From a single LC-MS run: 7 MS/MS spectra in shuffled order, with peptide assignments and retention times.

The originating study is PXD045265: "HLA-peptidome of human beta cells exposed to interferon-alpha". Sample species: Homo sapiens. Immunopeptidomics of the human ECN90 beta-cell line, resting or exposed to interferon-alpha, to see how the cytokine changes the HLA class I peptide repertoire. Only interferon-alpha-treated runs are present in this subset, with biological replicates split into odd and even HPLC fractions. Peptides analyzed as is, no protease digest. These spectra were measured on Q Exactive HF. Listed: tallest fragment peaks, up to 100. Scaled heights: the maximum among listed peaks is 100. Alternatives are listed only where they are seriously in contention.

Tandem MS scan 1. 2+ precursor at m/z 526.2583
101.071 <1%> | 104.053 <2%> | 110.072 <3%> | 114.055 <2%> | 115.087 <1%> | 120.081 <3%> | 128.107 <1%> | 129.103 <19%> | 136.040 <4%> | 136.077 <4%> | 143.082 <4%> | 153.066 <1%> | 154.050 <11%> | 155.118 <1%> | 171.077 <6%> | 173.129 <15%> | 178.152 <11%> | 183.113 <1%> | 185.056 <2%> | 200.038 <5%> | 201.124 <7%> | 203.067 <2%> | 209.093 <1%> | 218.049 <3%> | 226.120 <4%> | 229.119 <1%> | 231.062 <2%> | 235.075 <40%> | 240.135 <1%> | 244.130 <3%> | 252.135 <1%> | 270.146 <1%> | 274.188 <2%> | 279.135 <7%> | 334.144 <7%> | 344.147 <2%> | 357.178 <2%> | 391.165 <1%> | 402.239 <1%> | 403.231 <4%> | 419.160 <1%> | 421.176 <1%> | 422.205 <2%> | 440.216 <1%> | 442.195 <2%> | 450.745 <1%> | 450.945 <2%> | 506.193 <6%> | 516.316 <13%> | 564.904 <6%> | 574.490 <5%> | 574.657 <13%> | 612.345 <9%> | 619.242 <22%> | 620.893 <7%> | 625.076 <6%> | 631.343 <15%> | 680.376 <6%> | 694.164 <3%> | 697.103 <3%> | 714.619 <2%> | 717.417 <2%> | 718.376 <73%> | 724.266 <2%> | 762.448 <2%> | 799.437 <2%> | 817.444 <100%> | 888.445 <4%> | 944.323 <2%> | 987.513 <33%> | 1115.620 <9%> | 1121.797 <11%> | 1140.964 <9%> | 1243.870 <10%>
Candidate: SM(ox)VSDIERV
Probability: 0.99
Competing matches: none in contention
Peak assignments: y_7+ at 817.444 | y_6+ at 718.376 | b_2+ at 235.075 | y_5+ at 631.343 | y_4+ at 516.316 | b_3+ at 334.144 | internal-DI-CO at 201.124 | b_2-CH4SO+ at 171.077 | y_3+ at 403.231 | imm. M at 104.053 | internal-SD at 203.067 | internal-SD-H2O at 185.056 | y_7-H2O+ at 799.437 | y_2+ at 274.188 | b_4-CH4SO+ at 357.178 | b_4+ at 421.176 | b_3-CH4SO+ at 270.146 | internal-DI at 229.119
RT (min): 43.8

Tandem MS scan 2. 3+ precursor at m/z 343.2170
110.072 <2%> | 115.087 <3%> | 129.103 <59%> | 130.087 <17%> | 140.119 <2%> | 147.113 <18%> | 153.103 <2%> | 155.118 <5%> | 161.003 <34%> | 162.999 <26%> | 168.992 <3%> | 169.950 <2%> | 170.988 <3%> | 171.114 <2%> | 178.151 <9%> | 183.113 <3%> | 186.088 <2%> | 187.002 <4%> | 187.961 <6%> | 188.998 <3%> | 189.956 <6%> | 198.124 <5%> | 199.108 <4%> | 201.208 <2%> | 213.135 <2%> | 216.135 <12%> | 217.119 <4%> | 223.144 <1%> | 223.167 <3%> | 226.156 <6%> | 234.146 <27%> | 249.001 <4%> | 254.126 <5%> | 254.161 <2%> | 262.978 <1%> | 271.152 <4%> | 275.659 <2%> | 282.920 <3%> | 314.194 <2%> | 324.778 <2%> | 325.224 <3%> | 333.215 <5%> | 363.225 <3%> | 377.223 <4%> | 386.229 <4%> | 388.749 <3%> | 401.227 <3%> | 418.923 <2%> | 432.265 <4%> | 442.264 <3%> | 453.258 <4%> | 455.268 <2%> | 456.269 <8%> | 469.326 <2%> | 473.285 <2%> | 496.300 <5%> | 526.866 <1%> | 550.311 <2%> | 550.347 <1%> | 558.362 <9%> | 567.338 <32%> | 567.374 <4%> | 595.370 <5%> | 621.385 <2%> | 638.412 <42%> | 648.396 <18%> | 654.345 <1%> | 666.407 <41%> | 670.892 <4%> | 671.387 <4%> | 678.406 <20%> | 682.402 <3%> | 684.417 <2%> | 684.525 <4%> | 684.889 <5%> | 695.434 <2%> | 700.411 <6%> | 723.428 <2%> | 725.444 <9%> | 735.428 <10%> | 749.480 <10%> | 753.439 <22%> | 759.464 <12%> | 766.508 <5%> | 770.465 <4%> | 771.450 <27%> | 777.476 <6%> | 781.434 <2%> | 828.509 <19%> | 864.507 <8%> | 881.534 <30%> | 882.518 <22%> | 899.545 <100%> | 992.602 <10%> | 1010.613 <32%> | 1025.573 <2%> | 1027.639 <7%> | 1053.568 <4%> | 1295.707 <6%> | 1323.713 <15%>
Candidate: KANRPKVSK
Probability: 0.99
Competing matches: none in contention
Peak assignments: y_8+ at 899.545 | y_1-H2O+ at 129.103 | b_5+ at 567.338 | b_8+ at 881.534 | y_2+ at 234.146 | y_8-NH3+ at 882.518 | b_6-NH3+ at 678.406 | y_7+ at 828.509 | y_1+ at 147.113 | y_1-NH3+ at 130.087 | y_2-H2O+ at 216.135 | y_5+ at 558.362 | b_8-NH3+ at 864.507 | parent+ at 1027.639 | b_7-NH3+ at 777.476 | internal-NRPK at 496.300 | y_3+ at 333.215 | b_8-H2O++ at 432.265 | y_2-NH3+ at 217.119 | b_4-NH3+ at 453.258 | b_7-H2O++ at 388.749 | internal-PKV at 325.224 | b_2-NH3+ at 183.113 | b_5-NH3+ at 550.311 | b_6+ at 695.434 | b_5-NH3++ at 275.659
RT (min): 19.7

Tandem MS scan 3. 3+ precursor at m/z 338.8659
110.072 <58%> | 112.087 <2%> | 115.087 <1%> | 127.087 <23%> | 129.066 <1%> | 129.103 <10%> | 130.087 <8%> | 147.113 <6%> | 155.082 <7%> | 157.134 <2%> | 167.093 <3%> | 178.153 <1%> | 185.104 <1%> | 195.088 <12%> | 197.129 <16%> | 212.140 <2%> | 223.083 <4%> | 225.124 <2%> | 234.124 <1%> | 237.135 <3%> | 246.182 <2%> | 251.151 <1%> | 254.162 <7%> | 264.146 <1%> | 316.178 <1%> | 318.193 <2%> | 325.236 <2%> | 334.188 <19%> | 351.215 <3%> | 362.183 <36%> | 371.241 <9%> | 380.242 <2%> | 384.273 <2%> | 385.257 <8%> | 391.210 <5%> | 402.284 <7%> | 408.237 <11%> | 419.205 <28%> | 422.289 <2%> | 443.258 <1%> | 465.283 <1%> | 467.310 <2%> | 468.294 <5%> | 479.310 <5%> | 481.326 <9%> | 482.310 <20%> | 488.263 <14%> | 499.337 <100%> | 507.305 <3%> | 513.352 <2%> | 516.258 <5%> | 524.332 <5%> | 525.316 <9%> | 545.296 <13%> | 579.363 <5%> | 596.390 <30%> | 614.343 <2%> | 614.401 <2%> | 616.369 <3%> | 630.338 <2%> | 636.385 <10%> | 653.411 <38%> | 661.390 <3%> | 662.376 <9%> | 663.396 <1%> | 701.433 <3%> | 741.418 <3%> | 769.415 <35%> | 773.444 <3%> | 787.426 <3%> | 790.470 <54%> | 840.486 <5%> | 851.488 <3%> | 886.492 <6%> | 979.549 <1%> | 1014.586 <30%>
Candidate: (pyro)-QLHGPPRVK
Probability: 0.99
Competing matches: none in contention
Peak assignments: y_4+ at 499.337 | imm. H at 110.072 | y_7+ at 790.470 | y_6+ at 653.411 | b_3+ at 362.183 | b_7+ at 769.415 | parent+ at 1014.586 | y_5+ at 596.390 | b_4+ at 419.205 | internal-GP-CO at 127.087 | y_4-NH3+ at 482.310 | a_3+ at 334.188 | a_2+ at 197.129 | a_5+ at 488.263 | internal-HG at 195.088 | internal-GPPR at 408.237 | y_6-NH3+ at 636.385 | y_1-H2O+ at 129.103 | y_4-H2O+ at 481.326 | y_1-NH3+ at 130.087 | y_3-NH3+ at 385.257 | internal-GP at 155.082 | internal-PR at 254.162 | y_3+ at 402.284 | y_1+ at 147.113 | b_5+ at 516.258 | a_4+ at 391.210 | y_5-NH3+ at 579.363 | internal-PPR at 351.215 | a_7+ at 741.418 | y_7-NH3+ at 773.444 | internal-HG-CO at 167.093 | y_2+ at 246.182 | imm. R-NH3 at 112.087 | y_3-H2O+ at 384.273 | b_2+ at 225.124 | internal-LH at 251.151
RT (min): 31.9

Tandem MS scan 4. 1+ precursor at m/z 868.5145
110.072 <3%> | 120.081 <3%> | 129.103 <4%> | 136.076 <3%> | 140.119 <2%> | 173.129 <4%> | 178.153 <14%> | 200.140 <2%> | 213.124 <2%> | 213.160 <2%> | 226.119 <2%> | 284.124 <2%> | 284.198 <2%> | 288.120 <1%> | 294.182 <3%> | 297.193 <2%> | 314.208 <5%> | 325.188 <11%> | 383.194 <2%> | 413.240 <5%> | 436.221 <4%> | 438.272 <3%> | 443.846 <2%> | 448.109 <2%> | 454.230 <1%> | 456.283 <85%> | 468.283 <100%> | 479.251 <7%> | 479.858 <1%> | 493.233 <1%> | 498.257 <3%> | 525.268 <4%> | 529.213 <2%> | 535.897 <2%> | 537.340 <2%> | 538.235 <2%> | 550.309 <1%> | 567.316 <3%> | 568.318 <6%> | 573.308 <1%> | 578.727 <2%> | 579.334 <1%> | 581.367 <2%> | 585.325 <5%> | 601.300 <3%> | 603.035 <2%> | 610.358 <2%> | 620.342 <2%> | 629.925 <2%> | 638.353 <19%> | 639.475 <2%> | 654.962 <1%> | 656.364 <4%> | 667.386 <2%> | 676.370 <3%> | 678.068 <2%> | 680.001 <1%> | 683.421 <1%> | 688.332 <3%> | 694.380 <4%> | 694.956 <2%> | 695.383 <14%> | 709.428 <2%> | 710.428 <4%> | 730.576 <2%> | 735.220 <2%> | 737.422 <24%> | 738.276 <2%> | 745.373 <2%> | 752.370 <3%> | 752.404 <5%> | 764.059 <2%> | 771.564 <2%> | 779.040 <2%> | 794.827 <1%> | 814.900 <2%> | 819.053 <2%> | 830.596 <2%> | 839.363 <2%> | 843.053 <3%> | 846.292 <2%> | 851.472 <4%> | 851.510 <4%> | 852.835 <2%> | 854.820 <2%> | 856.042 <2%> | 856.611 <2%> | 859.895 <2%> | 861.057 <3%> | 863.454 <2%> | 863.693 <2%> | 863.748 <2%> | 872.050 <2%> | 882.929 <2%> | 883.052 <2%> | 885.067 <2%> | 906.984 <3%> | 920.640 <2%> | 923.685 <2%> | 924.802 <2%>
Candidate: IVAEPGAVL
Probability: 0.99
Competing matches: none in contention
Peak assignments: y_5+ at 456.283 | b_8+ at 737.422 | b_7+ at 638.353 | internal-PGAV at 325.188 | b_4+ at 413.240 | y_6+ at 585.325 | y_7+ at 656.364 | b_6+ at 567.316 | b_3+ at 284.198 | b_7-H2O+ at 620.342 | internal-PGA at 226.119 | internal-EPG at 284.124 | a_8+ at 709.428 | a_7+ at 610.358 | b_2+ at 213.160
RT (min): 65.6

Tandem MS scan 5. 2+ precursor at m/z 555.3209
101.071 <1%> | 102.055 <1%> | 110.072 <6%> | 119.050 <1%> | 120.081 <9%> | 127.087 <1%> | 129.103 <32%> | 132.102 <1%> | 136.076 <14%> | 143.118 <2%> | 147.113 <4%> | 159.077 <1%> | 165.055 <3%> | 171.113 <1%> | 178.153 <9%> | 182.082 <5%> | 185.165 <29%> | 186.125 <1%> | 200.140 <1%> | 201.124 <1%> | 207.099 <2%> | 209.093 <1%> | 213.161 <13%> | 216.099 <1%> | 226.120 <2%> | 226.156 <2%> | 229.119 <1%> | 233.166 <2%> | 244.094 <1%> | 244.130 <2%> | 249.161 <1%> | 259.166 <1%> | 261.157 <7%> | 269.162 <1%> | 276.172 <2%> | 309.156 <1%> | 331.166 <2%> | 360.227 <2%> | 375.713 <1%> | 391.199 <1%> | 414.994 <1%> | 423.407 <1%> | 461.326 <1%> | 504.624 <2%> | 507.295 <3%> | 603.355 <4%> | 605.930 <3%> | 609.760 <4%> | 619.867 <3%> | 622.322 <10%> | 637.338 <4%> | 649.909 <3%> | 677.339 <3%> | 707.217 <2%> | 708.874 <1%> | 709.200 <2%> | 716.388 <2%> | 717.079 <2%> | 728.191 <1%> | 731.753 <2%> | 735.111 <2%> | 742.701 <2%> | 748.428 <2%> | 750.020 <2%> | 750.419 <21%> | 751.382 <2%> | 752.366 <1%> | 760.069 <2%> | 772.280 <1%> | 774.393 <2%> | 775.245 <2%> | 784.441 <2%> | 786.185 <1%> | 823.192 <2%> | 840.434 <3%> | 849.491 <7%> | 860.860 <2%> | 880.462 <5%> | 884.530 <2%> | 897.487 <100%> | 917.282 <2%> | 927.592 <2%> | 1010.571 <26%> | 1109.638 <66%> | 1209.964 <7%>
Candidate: VIFKDFVNK
Probability: 0.99
Competing matches: none in contention
Peak assignments: y_7+ at 897.487 | parent+ at 1109.638 | y_1-H2O+ at 129.103 | a_2+ at 185.165 | y_8+ at 1010.571 | b_6+ at 750.419 | b_2+ at 213.161 | y_5+ at 622.322 | imm. F at 120.081 | y_2+ at 261.157 | b_7+ at 849.491 | y_7-NH3+ at 880.462 | b_5+ at 603.355 | y_1+ at 147.113 | y_4+ at 507.295 | y_2-NH3+ at 244.130 | internal-FK at 276.172 | b_3+ at 360.227 | internal-FKD at 391.199 | b_6++ at 375.713
RT (min): 48.2

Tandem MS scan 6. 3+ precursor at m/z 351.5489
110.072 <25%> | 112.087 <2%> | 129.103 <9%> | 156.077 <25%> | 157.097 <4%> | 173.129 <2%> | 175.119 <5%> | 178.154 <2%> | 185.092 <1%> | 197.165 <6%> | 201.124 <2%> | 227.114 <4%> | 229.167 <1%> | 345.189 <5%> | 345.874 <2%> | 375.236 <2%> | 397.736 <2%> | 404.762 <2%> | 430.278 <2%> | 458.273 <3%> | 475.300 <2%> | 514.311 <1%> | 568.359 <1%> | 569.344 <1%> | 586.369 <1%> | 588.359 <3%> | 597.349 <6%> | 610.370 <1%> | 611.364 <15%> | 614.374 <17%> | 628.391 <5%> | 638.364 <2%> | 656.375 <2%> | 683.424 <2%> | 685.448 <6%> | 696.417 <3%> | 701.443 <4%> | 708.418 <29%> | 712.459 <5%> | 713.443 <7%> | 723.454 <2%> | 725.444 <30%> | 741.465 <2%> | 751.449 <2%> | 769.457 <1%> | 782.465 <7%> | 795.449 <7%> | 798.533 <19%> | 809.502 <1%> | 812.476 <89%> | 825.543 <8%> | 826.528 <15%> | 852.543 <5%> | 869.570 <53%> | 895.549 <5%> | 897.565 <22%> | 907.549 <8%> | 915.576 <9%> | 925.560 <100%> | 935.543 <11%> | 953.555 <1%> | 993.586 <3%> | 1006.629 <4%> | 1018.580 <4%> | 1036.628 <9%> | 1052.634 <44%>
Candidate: RTSLRVIAH
Probability: 0.99
Competing matches: none in contention
Peak assignments: a_8+ at 869.570 | parent+ at 1052.634 | imm. H at 110.072 | y_1+ at 156.077 | b_8+ at 897.565 | a_7+ at 798.533 | b_5+ at 614.374 | b_7+ at 826.528 | b_6+ at 713.443 | a_6+ at 685.448 | b_5-NH3+ at 597.349 | b_3+ at 345.189 | y_2+ at 227.114 | b_4+ at 458.273 | b_6-NH3+ at 696.417 | parent-NH3+++ at 345.874 | b_7-H2O++ at 404.762 | imm. R-NH3 at 112.087 | a_4+ at 430.278 | b_7-NH3+ at 809.502
RT (min): 28.7

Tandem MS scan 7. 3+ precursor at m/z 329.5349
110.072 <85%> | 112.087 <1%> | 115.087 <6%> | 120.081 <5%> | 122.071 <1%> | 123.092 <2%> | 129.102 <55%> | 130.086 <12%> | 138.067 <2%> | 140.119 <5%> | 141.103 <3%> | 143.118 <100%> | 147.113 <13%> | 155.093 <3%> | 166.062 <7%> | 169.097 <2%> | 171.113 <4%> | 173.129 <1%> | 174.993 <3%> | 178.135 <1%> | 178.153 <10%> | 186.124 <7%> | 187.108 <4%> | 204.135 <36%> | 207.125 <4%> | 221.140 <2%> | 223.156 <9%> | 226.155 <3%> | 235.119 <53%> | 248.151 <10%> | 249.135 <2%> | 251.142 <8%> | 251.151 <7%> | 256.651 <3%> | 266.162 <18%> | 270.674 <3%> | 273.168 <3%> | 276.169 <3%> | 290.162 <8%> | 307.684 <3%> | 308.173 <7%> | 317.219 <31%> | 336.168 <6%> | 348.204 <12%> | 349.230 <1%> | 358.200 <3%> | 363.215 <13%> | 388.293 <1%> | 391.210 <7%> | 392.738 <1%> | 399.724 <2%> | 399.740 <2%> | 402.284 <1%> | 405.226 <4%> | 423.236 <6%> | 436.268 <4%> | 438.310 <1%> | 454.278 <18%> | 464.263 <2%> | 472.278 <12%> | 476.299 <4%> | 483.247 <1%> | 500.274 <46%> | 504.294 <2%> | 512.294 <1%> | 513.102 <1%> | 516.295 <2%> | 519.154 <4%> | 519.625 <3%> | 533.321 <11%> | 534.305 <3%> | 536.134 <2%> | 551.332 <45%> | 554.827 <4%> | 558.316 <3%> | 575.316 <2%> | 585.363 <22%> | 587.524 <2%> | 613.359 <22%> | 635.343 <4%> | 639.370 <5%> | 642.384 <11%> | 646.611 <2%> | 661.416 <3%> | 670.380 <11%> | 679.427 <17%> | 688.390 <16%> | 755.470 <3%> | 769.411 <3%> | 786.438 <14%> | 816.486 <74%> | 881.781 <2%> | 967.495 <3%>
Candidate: GIHKPHLGK
Probability: 0.99
Competing matches: none in contention
Peak assignments: a_2+ at 143.118 | imm. H at 110.072 | y_7+ at 816.486 | y_1-H2O+ at 129.102 | internal-PH at 235.119 | internal-HKPH at 500.274 | y_5+ at 551.332 | y_2+ at 204.135 | y_3+ at 317.219 | y_4+ at 454.278 | internal-HK at 266.162 | y_6+ at 679.427 | internal-HKP at 363.215 | y_1+ at 147.113 | y_1-NH3+ at 130.086 | internal-PHL at 348.204 | b_6+ at 670.380 | a_6+ at 642.384 | b_5+ at 533.321 | internal-IH-CO at 223.156 | b_3-H2O+ at 290.162 | b_3+ at 308.173 | internal-IH at 251.151 | y_2-H2O+ at 186.124 | b_4+ at 436.268 | internal-IHKP at 476.299 | internal-PHLG at 405.226 | y_2-NH3+ at 187.108 | internal-PH-CO at 207.125 | b_2+ at 171.113 | y_5++ at 276.169 | internal-KP at 226.155 | y_5-NH3+ at 534.305 | b_5-NH3+ at 516.295
RT (min): 24.2